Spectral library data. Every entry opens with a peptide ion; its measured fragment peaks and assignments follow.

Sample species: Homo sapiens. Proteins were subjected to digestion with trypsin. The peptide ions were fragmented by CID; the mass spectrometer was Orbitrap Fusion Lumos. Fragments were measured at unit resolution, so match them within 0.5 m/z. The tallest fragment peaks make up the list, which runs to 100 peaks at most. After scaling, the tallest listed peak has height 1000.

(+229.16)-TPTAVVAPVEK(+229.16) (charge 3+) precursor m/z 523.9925
m=169.10 h=17
m=197.12 h=22
m=288.25 h=10
m=326.16 h=31
m=330.31 h=10
m=335.79 h=51
m=342.16 h=19
m=344.79 h=82
m=349.32 h=18
m=350.21 h=87 (b5²⁺)
m=351.24 h=862 (y4²⁺)
m=376.27 h=104 (y1)
m=377.39 h=39
m=386.69 h=203 (y5²⁺)
m=387.40 h=10
m=397.08 h=11
m=399.77 h=672 (b6²⁺)
m=433.34 h=18
m=434.70 h=12
m=435.35 h=1000 (b7²⁺)
m=436.49 h=19
m=441.75 h=10
m=457.30 h=10
m=458.18 h=11
m=460.32 h=12
m=463.44 h=10
m=483.84 h=91 (b8²⁺)
m=496.32 h=14
m=503.51 h=15
m=505.30 h=168 (y2)
m=506.37 h=13 (y2 iso1)
m=508.03 h=125
m=512.18 h=17
m=515.31 h=33
m=517.99 h=43 (p-H2O³⁺)
m=532.34 h=12
m=533.43 h=34 (b9²⁺)
m=569.34 h=16
m=589.18 h=14
m=590.28 h=12
m=597.93 h=65 (b10²⁺)
m=600.32 h=11
m=602.70 h=13
m=604.42 h=51 (y3)
m=639.30 h=11
m=647.33 h=15
m=667.04 h=19
m=670.48 h=10
m=683.40 h=14
m=688.37 h=24
m=694.68 h=16
m=697.48 h=10
m=699.41 h=88 (b5)
m=700.46 h=29 (b5 iso1)
m=701.39 h=719 (y4)
m=702.40 h=119 (y4 iso1)
m=703.53 h=36
m=704.32 h=11
m=707.95 h=13
m=772.49 h=62 (y5)
m=773.33 h=12 (y5 iso1)
m=798.45 h=121 (b6)
m=799.38 h=24 (b6 iso1)
m=801.46 h=17
m=868.89 h=24
m=869.49 h=386 (b7)
m=870.53 h=78 (b7 iso1)
m=871.45 h=20
m=872.43 h=11
m=882.59 h=39
m=888.43 h=15
m=889.49 h=11
Conf.: confident

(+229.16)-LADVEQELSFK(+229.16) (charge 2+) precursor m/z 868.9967
m=315.29 h=103 (a1)
m=343.25 h=154 (b1)
m=358.18 h=82
m=376.31 h=237 (y1)
m=414.31 h=164 (b2)
m=523.30 h=170 (y2)
m=524.31 h=108
m=529.27 h=794 (b3)
m=530.28 h=347 (b3 iso1)
m=557.35 h=141
m=582.01 h=117
m=610.35 h=291 (y3 or b4-H2O)
m=611.40 h=167
m=628.32 h=228 (b4)
m=629.33 h=80 (b4 iso1)
m=643.40 h=134
m=658.39 h=78
m=688.84 h=161
m=723.45 h=264 (y4)
m=724.46 h=265
m=732.50 h=74
m=741.44 h=82
m=754.12 h=76
m=755.31 h=96
m=757.45 h=329 (b5)
m=758.42 h=297
m=770.36 h=81
m=780.49 h=77
m=788.41 h=195
m=790.27 h=79
m=791.27 h=85
m=804.33 h=266
m=805.26 h=114
m=812.54 h=154
m=816.43 h=78
m=819.58 h=111
m=820.81 h=179
m=828.61 h=103
m=833.29 h=89
m=834.23 h=113
m=835.42 h=78
m=836.42 h=87
m=837.46 h=1000
m=839.57 h=92
m=840.38 h=78
m=841.54 h=126
m=842.31 h=161
m=843.28 h=125
m=845.33 h=137
m=846.50 h=110
m=847.49 h=120
m=848.48 h=200
m=851.60 h=357
m=852.47 h=214 (y5)
m=853.48 h=211
m=854.37 h=98
m=857.66 h=114
m=858.44 h=76
m=860.56 h=505
m=886.40 h=79
m=906.57 h=77
m=921.04 h=149
m=922.34 h=136
m=925.36 h=92
m=951.41 h=251
m=963.52 h=113 (y6-NH3)
m=980.49 h=160 (y6)
m=981.54 h=208
m=987.34 h=83
m=992.94 h=138
m=1002.33 h=170
m=1014.47 h=178 (b7)
m=1015.54 h=314
m=1035.09 h=78
m=1043.96 h=199
m=1061.83 h=81
m=1092.68 h=127
m=1109.54 h=108 (y7)
m=1110.52 h=238 (b8-NH3)
m=1125.67 h=205
m=1127.59 h=150 (b8)
m=1128.54 h=239
m=1146.86 h=106
m=1151.24 h=310
m=1181.61 h=219
m=1201.94 h=102
m=1208.60 h=245 (y8)
m=1209.63 h=724
m=1215.69 h=149
m=1324.60 h=237
m=1344.57 h=142
m=1362.63 h=128
m=1395.64 h=351
m=1508.71 h=135
m=1534.46 h=151
m=1579.76 h=332
m=1580.71 h=328
m=1581.68 h=125
m=1582.92 h=218
m=1583.81 h=166
Conf.: confident